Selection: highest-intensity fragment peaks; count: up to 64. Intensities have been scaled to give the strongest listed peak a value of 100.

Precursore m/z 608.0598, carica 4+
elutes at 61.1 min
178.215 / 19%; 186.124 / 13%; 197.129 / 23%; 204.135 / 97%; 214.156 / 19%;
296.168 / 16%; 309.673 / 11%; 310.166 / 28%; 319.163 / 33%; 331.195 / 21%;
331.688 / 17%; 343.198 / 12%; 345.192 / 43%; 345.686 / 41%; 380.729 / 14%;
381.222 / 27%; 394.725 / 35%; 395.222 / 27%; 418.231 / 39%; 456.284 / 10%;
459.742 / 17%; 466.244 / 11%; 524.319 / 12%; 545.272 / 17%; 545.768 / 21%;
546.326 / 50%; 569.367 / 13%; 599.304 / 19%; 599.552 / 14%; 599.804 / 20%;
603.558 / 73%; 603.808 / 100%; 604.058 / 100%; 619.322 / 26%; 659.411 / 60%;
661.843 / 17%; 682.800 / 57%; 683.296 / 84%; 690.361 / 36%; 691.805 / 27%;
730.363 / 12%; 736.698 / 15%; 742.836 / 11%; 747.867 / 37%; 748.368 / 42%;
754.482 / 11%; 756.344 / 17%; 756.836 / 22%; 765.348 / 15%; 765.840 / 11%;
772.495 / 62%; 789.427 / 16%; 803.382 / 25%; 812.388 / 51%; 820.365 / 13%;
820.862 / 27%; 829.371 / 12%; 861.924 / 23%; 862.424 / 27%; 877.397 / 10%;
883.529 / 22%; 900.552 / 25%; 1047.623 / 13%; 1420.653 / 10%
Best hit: QLKEHAVEGDC(cam)DFQLLKVN(deam)GK
Reliability: 0.99
Chemical formula: C105H169N29O35S
Error: +1.8 ppm
Explained intensity: 84%
Residues the ladder does not order: Q1-A6, G9-D10, C11-D12, G20-K21
Ions assigned: 604.058 precursor-NH3⁴⁺ isotope, 603.808 precursor-NH3⁴⁺, 204.135 y2, 683.296 b12-NH3²⁺, 603.558 precursor-H2O⁴⁺, 772.495 y7, 659.411 y6, 682.800 b12-H2O²⁺, 812.388 y14²⁺, 546.326 y5, 345.192 b6-H2O²⁺, 748.368 y13²⁺ isotope, 345.686 b6-NH3²⁺, 418.231 y4, 747.867 y13²⁺, 690.361 b6-NH3, 394.725 b7-H2O²⁺, 319.163 y3, 310.166 b5-NH3²⁺, 691.805 b12²⁺, 820.862 b14-NH3²⁺, 395.222 b7-NH3²⁺, 862.424 y15²⁺ isotope, 619.322 b5-NH3, 803.382 y14-H2O²⁺, 900.552 y8, 861.924 y15²⁺, 883.529 y8-NH3, 545.768 b10-NH3²⁺, 214.156 a2, 545.272 b10-H2O²⁺, 756.344 b13-H2O²⁺, 661.843 y11²⁺, 459.742 b8-NH3²⁺, 789.427 b7-NH3, 765.348 b13²⁺, 1047.623 y9, 820.365 b14-H2O²⁺, 186.124 y2-H2O, 829.371 b14²⁺, 524.319 y9²⁺, 343.198 int. KVN(deam), 309.673 b5-H2O²⁺, 466.244 int. KEHA, 456.284 int. LKVN(deam), 877.397 b15-NH3²⁺

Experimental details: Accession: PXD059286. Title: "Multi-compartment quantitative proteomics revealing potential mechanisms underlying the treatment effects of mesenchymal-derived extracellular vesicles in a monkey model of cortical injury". In terms of species, the sample is from Macaca mulatta. Experimental condition: material: depleted plasma; health: cortical injury of primary motor cortex; time: 14 days after injury (before second infusion). The protease used was trypsin. Run on Orbitrap Fusion Lumos, fragmented with HCD.